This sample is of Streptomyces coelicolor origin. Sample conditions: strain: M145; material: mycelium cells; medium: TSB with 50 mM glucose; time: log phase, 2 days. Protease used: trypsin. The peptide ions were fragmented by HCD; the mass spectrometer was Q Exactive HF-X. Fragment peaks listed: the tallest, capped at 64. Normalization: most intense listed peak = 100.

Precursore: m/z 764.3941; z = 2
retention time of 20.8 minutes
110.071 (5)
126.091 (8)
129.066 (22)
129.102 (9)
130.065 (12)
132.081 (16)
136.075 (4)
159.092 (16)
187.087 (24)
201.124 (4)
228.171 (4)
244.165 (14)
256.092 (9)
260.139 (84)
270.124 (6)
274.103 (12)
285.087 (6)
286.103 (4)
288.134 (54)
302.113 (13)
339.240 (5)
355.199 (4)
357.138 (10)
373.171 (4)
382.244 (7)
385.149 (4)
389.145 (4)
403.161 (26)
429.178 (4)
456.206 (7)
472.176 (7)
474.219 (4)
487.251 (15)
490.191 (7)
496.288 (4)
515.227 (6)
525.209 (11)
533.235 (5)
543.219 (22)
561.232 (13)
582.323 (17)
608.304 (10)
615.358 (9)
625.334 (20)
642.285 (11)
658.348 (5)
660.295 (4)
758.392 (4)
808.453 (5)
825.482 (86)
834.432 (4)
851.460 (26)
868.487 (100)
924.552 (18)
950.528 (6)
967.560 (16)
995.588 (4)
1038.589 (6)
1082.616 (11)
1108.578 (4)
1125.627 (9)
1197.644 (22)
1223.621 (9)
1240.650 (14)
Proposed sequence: TWDSAVPLK(carb)NEPK
Conf.: strong, 90%
Modified residues: carbamylation on K9 | Molecular formula: C68H106N18O22 | Error: +0.5 ppm | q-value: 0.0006 | Protein's organism: Streptomyces coelicolor | Order not fixed by the main ion series: T1-W2, P7-L8, N10-E11, P12-K13
Matched peaks: [(868.487, "y(7)"), (260.139, "a(2)"), (288.134, "b(2)"), (403.161, "b(3)"), (851.460, "y(7)-NH3"), (543.219, "b(5)-H2O"), (625.334, "int(PLK(carb)NE)"), (967.560, "y(8)"), (159.092, "imm. W"), (487.251, "y(4)"), (244.165, "y(2)"), (1240.650, "y(11)"), (302.113, "int(WD)"), (561.232, "b(5)"), (274.103, "int(DSA)"), (642.285, "b(6)-H2O"), (1125.627, "y(10)"), (256.092, "int(DSA-H2O)"), (129.102, "y(1)-H2O"), (1223.621, "y(11)-NH3"), (382.244, "int(PLK(carb))"), (472.176, "b(4)-H2O"), (490.191, "b(4)"), (1038.589, "y(9)"), (950.528, "y(8)-NH3"), (270.124, "b(2)-H2O"), (658.348, "y(5)"), (533.235, "a(5)"), (373.171, "int(DSAV)"), (496.288, "int(PLK(carb)N)"), (355.199, "y(3)-H2O"), (389.145, "int(WDS)"), (385.149, "b(3)-H2O"), (660.295, "b(6)")]